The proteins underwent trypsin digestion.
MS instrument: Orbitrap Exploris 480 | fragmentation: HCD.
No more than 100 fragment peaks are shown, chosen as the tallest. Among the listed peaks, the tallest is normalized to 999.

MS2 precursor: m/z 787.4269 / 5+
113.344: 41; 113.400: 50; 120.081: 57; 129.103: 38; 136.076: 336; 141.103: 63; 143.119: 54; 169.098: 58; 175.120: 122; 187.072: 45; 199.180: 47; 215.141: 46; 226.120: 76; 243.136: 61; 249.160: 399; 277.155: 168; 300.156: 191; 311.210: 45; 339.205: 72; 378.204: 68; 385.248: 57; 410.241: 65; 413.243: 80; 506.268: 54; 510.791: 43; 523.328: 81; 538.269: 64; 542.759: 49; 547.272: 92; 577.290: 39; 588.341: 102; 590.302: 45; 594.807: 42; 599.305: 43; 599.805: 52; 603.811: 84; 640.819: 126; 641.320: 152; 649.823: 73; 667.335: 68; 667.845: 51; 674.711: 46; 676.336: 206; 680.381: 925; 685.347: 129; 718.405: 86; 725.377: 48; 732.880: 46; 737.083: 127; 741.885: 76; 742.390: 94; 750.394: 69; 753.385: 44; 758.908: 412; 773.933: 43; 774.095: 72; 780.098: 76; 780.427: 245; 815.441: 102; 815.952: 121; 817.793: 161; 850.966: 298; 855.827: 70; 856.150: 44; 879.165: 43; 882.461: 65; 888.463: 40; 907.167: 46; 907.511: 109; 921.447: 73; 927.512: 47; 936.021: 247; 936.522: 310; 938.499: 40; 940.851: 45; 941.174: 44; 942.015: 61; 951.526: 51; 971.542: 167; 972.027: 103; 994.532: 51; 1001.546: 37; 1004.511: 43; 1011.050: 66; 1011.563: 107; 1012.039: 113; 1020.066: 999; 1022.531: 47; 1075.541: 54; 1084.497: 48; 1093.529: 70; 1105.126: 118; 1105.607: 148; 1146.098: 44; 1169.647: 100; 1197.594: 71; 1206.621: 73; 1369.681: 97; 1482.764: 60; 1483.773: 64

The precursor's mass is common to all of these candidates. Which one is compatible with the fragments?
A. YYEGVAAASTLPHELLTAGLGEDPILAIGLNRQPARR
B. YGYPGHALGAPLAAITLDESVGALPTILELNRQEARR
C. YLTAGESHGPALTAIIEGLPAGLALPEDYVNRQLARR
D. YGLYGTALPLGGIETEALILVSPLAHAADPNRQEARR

C, sequence YLTAGESHGPALTAIIEGLPAGLALPEDYVNRQLARR. Totals of matched b and y ions: 2 for A, 4 for B, 29 for C and 1 for D.

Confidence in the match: 0.99
Annotated peaks: {"immonium Y": 136.076, "int PA-28": 141.103, "int PA": 169.098, "y1": 175.120, "int GE": 187.072, "y5^3+": 215.141, "int GPA": 226.120, "int IE": 243.136, "a2": 249.160, "b2": 277.155, "int IEG": 300.156, "int GPAL": 339.205, "b3": 378.204, "int PAGLA": 410.241, "int IIEG": 413.243, "b5": 506.268, "int PAGLAL": 523.328, "b11^2+": 542.759, "y9^2+": 588.341, "b12-18^2+": 590.302, "b12^2+": 599.305, "b12^2+ 13C": 599.805, "b13-18^2+": 640.819, "b13-18^2+ 13C": 641.320, "b13^2+": 649.823, "b14-18^2+": 676.336, "y18^3+": 680.381, "b14^2+": 685.347, "b15-18^2+": 732.880, "y20^3+": 737.083, "b15^2+": 741.885, "b15^2+ 13C": 742.390, "y12-17^2+": 750.394, "y12^2+": 758.908, "y21^3+": 780.098, "y13^2+": 815.441, "y22^3+": 817.793, "y14^2+": 850.966, "y24^3+": 879.165, "b18-18^2+": 882.461, "y15^2+": 907.511, "y16-17^2+": 927.512, "y16^2+": 936.021, "y16^2+ 13C": 936.522, "y17^2+": 971.542, "y18-18^2+": 1011.050, "y18-17^2+": 1011.563, "y18^2+": 1020.066, "b11": 1084.497, "y20^2+": 1105.126, "y21^2+": 1169.647, "b12": 1197.594, "b14": 1369.681, "b15": 1482.764, "b15 13C": 1483.773}